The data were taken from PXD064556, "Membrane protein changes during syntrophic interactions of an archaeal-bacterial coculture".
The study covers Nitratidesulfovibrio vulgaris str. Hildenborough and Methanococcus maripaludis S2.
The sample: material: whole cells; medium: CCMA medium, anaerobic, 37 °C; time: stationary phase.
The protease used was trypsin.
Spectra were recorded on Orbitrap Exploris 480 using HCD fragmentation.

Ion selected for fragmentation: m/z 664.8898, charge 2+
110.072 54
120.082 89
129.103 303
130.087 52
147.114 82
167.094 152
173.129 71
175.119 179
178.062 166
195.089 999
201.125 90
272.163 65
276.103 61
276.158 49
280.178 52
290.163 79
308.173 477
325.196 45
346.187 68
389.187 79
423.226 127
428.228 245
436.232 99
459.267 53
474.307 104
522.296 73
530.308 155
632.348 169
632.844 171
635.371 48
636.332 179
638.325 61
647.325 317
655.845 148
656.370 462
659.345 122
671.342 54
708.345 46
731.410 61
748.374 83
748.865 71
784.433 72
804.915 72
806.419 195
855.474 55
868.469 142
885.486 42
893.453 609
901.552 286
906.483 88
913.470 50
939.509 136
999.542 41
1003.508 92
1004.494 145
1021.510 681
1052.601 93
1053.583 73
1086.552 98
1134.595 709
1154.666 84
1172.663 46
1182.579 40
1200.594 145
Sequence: RGVDKAVESLVR - 90%
Mods: none
Elemental formula: C56H101N19O18
Intensity explained: 10%
Organism: Nitratidesulfovibrio vulgaris
Neutral mass: 1327.765 Da
Order not shown by the fragments: G2-D4, K5-E8, S9-V11
Peaks accounted for:
- 901.552: y8+
- 428.228: b4+
- 175.119: y1+
- 474.307: y4+
- 1154.666: b11+
- 855.474: b8+
- 1172.663: y11+
Further peaks fit a co-eluting peptide: GHLQSFEAINGR, charge 2, m/z 664.85; its peaks: b2+ 195.089, b3+ 308.173, y3+ 346.187, b4+ 436.232, y4+ 459.267, y5+ 530.308, y7+ 806.419, y8+ 893.453, y9+ 1021.510, y10+ 1134.595